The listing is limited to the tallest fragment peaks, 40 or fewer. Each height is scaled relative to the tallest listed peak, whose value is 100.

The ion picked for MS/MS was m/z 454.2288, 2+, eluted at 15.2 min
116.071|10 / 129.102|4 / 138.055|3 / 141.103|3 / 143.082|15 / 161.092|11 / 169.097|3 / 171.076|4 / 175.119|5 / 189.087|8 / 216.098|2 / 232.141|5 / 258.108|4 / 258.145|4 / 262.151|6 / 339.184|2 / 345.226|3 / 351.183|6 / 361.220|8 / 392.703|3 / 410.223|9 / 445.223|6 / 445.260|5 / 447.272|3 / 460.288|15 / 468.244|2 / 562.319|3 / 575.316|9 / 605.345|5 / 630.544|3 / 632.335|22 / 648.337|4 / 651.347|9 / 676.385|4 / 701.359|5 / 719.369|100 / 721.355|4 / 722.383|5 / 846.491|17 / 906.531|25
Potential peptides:
1. STSGDVVSR (prob. 99%)
Modifications: none; Calculated monoisotopic mass: 906.4407 Da; Explained intensity: 57%; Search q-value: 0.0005; Protein: Protein salvador homolog 1 (SAV1, Q9H4B6); Taxon: Homo sapiens; Residues whose order the peaks leave open: S1-T2
Matched peaks:
116.071|10 = unknown / 129.102|4 = unknown / 138.055|3 = unknown / 141.103|3 = unknown / 143.082|15 = unknown / 161.092|11 = a(2) / 169.097|3 = unknown / 171.076|4 = b(2)-H2O / 175.119|5 = y(1) / 189.087|8 = b(2) / 216.098|2 = unknown / 232.141|5 = unknown / 258.108|4 = b(3)-H2O / 258.145|4 = unknown / 262.151|6 = y(2) / 339.184|2 = unknown / 345.226|3 = unknown / 351.183|6 = y(7)-H2O++ / 361.220|8 = y(3) / 392.703|3 = unknown / 410.223|9 = unknown / 445.223|6 = parent-H2O++ / 445.260|5 = unknown / 447.272|3 = unknown / 460.288|15 = y(4) / 468.244|2 = unknown / 562.319|3 = unknown / 575.316|9 = y(5) / 605.345|5 = unknown / 630.544|3 = unknown / 632.335|22 = y(6) / 648.337|4 = unknown / 651.347|9 = unknown / 676.385|4 = unknown / 701.359|5 = y(7)-H2O / 719.369|100 = y(7) / 721.355|4 = unknown / 722.383|5 = unknown / 846.491|17 = unknown / 906.531|25 = unknown

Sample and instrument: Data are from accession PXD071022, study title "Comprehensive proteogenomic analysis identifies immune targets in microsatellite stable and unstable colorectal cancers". Organism: Homo sapiens. Sample conditions: material: primary tumor tissue (colon); clinical group: colorectal adenocarcinoma; extract: HLA class I peptides (W6/32 immunoprecipitation). No protease step here; the peptides were measured undigested. Source instrument: Orbitrap Ascend.